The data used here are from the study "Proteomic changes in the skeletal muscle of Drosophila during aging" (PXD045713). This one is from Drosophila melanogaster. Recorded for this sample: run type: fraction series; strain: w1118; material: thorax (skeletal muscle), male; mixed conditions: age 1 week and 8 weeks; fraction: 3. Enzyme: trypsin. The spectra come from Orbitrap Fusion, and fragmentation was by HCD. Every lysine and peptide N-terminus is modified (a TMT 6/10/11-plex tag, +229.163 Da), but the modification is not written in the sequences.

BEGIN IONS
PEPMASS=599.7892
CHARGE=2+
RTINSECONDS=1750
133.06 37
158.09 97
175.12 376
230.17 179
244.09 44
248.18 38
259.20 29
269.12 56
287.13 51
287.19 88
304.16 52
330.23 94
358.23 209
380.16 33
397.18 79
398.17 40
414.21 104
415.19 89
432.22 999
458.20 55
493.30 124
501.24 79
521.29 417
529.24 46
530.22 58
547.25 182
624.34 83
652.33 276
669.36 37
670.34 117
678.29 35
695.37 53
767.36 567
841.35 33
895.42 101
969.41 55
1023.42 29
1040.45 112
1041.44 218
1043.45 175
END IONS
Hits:
  GAYMDQER	99%
Monoisotopic mass: 1197.5651 Da; Matched intensity: 78%; Precursor neutral mass: 1197.564 Da
Annotated peaks:
m/z 175.12: y1
m/z 304.16: y2
m/z 432.22: y3
m/z 547.25: y4
m/z 678.29: y5
m/z 841.35: y6
m/z 287.19: b1
m/z 358.23: b2
m/z 521.29: b3
m/z 652.33: b4
m/z 767.36: b5
m/z 895.42: b6
m/z 158.09: y1-NH3
m/z 287.13: y2-NH3
m/z 414.21: y3-H2O
m/z 415.19: y3-NH3
m/z 529.24: y4-H2O
m/z 530.22: y4-NH3
m/z 259.20: a1
m/z 330.23: a2
m/z 493.30: a3
m/z 624.34: a4
m/z 244.09: int(DQ)
m/z 230.17: tag ion